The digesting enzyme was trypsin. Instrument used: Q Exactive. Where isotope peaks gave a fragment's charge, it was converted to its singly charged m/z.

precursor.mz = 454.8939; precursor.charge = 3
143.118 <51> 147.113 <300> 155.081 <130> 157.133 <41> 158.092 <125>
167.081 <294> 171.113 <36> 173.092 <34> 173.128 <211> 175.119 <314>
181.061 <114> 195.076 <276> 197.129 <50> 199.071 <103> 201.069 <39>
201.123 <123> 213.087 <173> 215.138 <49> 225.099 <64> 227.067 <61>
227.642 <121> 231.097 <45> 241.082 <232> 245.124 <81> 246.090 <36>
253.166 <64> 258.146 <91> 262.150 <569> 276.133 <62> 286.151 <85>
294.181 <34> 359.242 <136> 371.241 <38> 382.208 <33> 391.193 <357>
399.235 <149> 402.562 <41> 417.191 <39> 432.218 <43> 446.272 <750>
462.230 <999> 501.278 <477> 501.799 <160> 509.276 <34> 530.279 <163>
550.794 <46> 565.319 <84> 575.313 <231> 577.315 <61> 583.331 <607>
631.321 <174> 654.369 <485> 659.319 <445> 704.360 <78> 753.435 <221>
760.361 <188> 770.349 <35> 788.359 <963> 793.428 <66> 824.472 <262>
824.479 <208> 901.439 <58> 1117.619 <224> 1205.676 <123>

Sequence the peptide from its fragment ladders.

Precursor neutral mass is 1361.660 Da (m/z 454.8939, charge state 3+).

The y ions, taken from the C-terminus, build up from water plus a proton (19.018):
y1 175.119: +156.101 = R
y2 262.150: +87.031 = S
y3 391.193: +129.043 = E
y4 462.230: +71.037 = A
y5 575.313: +113.083 = L/I
y6 704.360: +129.047 = E
Whole peptide (MH+) minus the last y ion: 658.31 = a gap that this step does not resolve

Reading the b ions from the N-terminus, with a proton (1.007) as the start:
b ion 399.235: +398.228 = a gap that this step does not resolve
b ion 530.279: +131.044 = M
b ion 659.319: +129.040 = E
b ion 788.359: +129.040 = E
b ion 901.439: +113.080 = L/I

Putting the steps together: [398.228]MEELAESR. This is not a full sequence. L is written for L/I.

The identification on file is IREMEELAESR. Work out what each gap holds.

398.228 = IRE (calculated 398.228)
Peptide mass: 1361.661 Da (calculated).

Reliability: 0.99
Assignments: 158.092 (y1-NH3); 175.119 (y1); 245.124 (y2-NH3); 253.166 (b2-NH3); 262.150 (y2); 371.241 (a3); 382.208 (b3-NH3); 391.193 (y3); 399.235 (b3); 417.191 (internal REM); 462.230 (y4); 530.279 (b4); 575.313 (y5); 631.321 (a5); 659.319 (b5); 704.360 (y6); 760.361 (a6); 770.349 (b6-H2O); 788.359 (b6); 901.439 (b7)